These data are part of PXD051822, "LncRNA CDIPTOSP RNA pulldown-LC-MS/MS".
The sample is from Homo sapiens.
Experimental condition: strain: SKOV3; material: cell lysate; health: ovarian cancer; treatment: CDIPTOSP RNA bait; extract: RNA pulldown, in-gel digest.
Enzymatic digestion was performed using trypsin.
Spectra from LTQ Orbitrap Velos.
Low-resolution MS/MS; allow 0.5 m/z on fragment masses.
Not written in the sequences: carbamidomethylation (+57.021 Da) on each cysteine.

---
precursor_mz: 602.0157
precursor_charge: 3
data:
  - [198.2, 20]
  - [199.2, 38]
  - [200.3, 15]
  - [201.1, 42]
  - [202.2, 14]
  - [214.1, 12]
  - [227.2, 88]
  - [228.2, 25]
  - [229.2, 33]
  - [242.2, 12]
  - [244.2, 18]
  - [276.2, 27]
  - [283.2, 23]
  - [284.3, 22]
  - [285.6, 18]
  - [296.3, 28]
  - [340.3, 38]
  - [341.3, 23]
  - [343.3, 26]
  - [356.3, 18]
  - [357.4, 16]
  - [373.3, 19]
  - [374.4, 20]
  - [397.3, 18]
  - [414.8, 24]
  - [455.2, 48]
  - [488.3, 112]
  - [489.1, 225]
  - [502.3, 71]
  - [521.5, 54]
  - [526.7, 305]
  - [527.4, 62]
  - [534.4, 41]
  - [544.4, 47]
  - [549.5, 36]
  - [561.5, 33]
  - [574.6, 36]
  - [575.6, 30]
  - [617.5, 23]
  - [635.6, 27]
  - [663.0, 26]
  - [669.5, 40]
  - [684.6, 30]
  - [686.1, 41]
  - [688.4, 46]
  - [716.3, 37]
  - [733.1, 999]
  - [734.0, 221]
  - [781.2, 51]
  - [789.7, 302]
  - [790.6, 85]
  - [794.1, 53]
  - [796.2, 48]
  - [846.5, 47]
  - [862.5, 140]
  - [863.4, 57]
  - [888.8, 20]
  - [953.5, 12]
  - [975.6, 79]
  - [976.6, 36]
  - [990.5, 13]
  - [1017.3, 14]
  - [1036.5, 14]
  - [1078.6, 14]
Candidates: {"LPAGQVPVTLQPQTQVK": "50%"}
Observed mass: 1803.025 Da
Fragment annotation:
733.1  y_13^2
489.1  b_10^2
669.5  y_12^2
414.8  y_7^2